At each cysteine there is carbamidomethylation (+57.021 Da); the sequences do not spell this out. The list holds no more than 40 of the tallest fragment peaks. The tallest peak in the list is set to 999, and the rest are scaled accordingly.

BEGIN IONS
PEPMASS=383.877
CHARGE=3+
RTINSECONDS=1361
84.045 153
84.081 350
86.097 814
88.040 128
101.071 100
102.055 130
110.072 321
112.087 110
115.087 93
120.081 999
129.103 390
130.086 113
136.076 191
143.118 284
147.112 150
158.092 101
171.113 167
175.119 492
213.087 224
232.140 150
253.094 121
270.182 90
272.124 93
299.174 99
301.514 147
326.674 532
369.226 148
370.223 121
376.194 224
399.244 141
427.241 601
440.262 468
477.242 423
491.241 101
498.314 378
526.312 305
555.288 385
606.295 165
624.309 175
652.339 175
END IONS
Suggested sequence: RAAAGVFTSNR
Match probability: 99%
Theoretical neutral mass: 1148.6051 Da | Matched intensity: 42% | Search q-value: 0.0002 | Protein match: Arginine biosynthesis bifunctional protein ArgJ (argJ, A0ABY6I592) | Protein's organism: Streptomyces peucetius | Observed mass: 1148.609 Da | Order not fixed by the main ion series: R1-A4, S9-N10
Peak labels:
* 175.12 = y1
* 376.19 = y3
* 477.24 = y4
* 624.31 = y5
* 370.22 = b4
* 427.24 = b5
* 526.31 = b6
* 158.09 = y1-NH3
* 606.30 = y5-H2O
* 399.24 = a5
* 498.31 = a6
* 299.17 = int. AAGV
* 112.09 = imm(R-NH3)
* 120.08 = imm(F)

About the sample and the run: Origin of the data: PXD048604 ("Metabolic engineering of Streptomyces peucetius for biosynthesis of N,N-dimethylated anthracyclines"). The sample comes from Streptomyces peucetius subsp. caesius. Proteins were proteolysed with trypsin. These are HCD spectra acquired on Q Exactive HF.